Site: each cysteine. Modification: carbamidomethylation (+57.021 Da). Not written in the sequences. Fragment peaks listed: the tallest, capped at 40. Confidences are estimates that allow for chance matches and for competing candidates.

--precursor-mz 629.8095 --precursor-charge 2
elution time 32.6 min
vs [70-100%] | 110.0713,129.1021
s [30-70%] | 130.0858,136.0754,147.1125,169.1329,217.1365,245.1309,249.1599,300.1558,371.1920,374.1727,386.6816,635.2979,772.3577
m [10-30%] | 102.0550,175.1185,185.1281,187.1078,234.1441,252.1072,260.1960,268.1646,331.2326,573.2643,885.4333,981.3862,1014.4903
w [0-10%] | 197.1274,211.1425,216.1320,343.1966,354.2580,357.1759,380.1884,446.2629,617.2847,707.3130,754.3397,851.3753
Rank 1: LMELHGEGSASK
Confidence: almost certain, 99%
Chemical formula: C52H87N15O19S | Theoretical neutral mass: 1257.6023 Da | Mass error: +1.7 ppm | Intensity explained: 62% | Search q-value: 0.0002 | Order not shown by the fragments: G6-A10
Interpreted peaks:
ion	m/z
y1	147.1125
y2	234.1441
y7	635.2979
y8	772.3577
y8^2	386.6816
y9	885.4333
y10	1014.4903
y11^2	573.2643
b2	245.1309
b3	374.1727
y1-H2O	129.1021
y1-NH3	130.0858
y2-H2O	216.1320
y7-H2O	617.2847
y8-H2O	754.3397
a2	217.1365
internal ELH	380.1884
E immonium	102.0550
H immonium	110.0713

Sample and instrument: The sample was sourced from Mytilus edulis. Conditions of this sample: material: digestive gland mitochondria; extract: phosphoprotein enrichment; treatment: hypoxia-reoxygenation (10 min anoxia, 15 min reoxygenation). Proteins were digested with trypsin. MS instrument: Q Exactive.